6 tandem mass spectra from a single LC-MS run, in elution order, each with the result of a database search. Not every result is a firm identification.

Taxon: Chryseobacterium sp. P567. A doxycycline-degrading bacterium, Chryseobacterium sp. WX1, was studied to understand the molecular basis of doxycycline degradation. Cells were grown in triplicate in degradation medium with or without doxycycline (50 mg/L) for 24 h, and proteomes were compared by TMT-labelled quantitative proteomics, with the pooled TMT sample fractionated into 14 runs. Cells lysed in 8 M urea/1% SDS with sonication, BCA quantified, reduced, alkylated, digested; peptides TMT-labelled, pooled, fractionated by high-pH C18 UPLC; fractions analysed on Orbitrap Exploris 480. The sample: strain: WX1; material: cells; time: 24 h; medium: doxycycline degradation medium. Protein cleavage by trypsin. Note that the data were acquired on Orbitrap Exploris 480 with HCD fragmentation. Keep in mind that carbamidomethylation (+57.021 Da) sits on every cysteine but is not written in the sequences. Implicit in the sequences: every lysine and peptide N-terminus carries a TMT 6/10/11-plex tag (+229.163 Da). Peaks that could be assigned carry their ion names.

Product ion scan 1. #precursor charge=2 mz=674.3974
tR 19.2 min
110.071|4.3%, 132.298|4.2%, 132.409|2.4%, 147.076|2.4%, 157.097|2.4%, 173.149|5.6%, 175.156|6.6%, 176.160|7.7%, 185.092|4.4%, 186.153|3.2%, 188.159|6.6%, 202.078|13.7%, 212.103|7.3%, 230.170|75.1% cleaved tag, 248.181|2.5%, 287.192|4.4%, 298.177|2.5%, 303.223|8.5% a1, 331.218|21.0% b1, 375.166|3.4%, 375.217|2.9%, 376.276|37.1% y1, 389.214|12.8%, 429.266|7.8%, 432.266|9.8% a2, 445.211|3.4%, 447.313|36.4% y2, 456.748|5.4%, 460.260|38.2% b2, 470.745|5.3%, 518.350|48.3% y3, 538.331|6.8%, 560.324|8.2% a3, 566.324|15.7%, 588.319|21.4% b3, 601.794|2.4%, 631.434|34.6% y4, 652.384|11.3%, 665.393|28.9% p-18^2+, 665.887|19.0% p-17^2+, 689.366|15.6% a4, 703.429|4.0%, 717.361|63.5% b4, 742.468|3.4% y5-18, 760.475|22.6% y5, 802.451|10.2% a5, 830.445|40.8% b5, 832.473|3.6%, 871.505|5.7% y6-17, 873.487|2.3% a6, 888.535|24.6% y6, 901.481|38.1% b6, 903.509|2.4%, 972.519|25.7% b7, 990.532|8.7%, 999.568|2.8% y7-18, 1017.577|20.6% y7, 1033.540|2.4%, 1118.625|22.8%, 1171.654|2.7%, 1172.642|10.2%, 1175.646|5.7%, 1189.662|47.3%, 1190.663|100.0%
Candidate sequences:
- TEQEIAAK, very strong, 98%
Theoretical neutral mass: 1346.7811 Da
Mass error: -0.7 ppm
Residues the ladder does not order: none

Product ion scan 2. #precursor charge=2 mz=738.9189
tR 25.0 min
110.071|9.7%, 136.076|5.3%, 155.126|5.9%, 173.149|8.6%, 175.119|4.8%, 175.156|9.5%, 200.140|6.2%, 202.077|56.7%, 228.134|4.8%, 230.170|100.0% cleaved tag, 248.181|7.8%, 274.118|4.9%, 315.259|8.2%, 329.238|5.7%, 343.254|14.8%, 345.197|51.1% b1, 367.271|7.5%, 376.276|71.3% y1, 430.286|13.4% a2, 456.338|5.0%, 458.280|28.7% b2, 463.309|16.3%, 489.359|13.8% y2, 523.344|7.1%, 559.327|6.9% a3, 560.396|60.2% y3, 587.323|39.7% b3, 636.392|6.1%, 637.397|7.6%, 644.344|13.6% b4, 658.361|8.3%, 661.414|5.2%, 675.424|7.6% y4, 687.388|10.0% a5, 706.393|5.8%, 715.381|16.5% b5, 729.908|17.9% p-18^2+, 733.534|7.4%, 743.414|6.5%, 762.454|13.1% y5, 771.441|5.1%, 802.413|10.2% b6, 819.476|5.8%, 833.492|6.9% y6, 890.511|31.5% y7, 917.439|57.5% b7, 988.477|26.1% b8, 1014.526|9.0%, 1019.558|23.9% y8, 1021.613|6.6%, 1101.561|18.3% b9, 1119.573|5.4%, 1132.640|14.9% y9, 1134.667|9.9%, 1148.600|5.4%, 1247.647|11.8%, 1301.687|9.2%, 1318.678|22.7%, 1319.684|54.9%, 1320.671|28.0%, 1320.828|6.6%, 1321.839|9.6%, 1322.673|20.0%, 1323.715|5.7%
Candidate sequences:
- DIEGASDAIK, very strong, 99%
Theoretical neutral mass: 1475.8237 Da
Mass error: -0.3 ppm
Residues the ladder does not order: none

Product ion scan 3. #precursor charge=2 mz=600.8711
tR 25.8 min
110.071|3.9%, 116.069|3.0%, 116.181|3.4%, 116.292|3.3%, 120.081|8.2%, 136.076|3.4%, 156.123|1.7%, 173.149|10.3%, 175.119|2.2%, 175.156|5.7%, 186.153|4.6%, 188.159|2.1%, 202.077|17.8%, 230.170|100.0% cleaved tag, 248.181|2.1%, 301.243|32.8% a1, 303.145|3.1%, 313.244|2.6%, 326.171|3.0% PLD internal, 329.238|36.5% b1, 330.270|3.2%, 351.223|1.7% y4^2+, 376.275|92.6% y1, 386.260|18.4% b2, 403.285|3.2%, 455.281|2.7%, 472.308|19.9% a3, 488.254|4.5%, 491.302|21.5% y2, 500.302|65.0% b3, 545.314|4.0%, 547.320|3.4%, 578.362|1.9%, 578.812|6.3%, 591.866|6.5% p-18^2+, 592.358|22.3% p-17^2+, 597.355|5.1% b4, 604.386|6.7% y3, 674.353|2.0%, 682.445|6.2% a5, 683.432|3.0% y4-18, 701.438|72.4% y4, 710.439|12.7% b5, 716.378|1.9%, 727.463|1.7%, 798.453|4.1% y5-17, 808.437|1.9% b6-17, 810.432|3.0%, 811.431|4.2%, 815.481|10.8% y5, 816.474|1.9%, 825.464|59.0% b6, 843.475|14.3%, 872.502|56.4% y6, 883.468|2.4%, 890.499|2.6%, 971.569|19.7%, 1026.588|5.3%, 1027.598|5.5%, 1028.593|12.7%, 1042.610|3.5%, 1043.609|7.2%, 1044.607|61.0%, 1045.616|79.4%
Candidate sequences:
- VGNPLDK, strong, 95%
Theoretical neutral mass: 1199.7280 Da
Mass error: -0.3 ppm
Residues the ladder does not order: none

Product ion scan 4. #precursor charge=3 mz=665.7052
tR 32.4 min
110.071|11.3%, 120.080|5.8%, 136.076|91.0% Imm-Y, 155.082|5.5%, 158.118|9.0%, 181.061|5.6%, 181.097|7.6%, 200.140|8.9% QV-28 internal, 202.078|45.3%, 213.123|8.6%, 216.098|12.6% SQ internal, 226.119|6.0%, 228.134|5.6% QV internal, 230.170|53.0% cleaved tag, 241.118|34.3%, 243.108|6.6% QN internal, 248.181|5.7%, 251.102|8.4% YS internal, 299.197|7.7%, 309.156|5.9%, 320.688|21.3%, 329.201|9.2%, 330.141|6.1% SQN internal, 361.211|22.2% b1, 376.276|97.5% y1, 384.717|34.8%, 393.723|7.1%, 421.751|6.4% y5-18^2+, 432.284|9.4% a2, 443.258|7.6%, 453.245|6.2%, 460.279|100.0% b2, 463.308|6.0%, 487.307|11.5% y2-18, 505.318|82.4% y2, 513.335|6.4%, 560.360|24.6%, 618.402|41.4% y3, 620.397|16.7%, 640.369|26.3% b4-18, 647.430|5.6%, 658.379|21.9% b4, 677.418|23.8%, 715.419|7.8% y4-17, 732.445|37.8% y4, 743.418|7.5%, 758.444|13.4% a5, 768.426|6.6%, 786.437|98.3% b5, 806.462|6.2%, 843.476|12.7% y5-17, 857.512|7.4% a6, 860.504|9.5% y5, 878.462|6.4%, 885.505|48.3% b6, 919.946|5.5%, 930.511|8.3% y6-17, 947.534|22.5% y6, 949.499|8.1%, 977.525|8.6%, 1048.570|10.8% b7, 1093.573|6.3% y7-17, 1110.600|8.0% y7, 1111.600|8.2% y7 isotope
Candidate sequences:
- MVPTQVYSQNLEK, very strong, 99%
Theoretical neutral mass: 1994.0912 Da
Mass error: +1.3 ppm
Residues the ladder does not order: P3-T4

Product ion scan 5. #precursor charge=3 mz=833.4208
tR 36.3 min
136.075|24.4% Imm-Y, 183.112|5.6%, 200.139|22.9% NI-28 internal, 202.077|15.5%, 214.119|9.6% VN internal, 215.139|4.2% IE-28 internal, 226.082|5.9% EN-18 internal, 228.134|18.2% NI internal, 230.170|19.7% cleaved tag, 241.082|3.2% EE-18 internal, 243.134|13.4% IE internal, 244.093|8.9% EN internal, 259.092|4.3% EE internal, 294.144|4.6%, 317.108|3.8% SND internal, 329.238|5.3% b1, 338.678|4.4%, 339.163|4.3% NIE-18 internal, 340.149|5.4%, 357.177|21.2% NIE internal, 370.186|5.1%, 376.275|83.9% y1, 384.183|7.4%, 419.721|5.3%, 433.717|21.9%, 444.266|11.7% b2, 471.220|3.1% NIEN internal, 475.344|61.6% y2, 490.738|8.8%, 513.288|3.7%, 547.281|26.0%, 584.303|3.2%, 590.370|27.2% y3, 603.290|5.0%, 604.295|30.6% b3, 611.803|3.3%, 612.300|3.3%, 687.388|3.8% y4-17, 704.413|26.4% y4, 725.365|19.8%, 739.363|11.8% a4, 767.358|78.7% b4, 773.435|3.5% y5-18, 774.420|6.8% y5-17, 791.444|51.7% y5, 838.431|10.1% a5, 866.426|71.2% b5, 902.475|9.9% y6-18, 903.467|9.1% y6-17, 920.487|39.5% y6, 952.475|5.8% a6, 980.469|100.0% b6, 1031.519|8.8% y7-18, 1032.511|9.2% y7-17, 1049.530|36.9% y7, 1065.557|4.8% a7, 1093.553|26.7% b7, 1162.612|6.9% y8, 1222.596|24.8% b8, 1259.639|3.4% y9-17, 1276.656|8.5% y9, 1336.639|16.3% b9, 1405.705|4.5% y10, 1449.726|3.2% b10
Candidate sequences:
- VDCYVNIENLEESNDVK, weak, 60%
- VDCYVNLENLEESNDVK, weak, 40%
Mass alone cannot separate the I and L versions.

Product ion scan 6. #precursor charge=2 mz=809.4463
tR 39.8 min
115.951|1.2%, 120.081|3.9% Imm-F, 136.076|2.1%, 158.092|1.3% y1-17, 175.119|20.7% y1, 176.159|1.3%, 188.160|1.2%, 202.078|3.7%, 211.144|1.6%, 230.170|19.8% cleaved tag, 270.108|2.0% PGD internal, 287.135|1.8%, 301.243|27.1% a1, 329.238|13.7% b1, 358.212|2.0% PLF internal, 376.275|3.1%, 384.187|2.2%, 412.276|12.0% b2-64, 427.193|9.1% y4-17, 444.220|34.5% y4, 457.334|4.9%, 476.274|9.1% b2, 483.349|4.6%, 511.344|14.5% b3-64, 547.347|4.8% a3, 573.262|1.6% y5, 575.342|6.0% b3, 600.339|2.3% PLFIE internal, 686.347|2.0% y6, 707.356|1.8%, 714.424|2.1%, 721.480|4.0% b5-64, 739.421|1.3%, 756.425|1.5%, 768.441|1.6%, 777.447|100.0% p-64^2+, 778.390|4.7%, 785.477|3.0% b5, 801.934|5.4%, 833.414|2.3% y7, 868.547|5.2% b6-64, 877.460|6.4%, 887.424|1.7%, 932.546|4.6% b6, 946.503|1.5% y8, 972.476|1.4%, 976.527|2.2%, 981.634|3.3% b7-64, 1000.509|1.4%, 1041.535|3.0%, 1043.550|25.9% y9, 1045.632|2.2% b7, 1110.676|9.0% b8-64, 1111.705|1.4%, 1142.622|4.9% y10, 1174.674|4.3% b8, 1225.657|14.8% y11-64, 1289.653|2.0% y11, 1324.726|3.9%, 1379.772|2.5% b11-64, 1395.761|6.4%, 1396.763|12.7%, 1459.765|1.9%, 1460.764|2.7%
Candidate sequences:
- VM[+15.9949]VPLFIEPGDR, very strong, 99%
Theoretical neutral mass: 1616.8799 Da
Mass error: -1.1 ppm
Residues the ladder does not order: P9-D11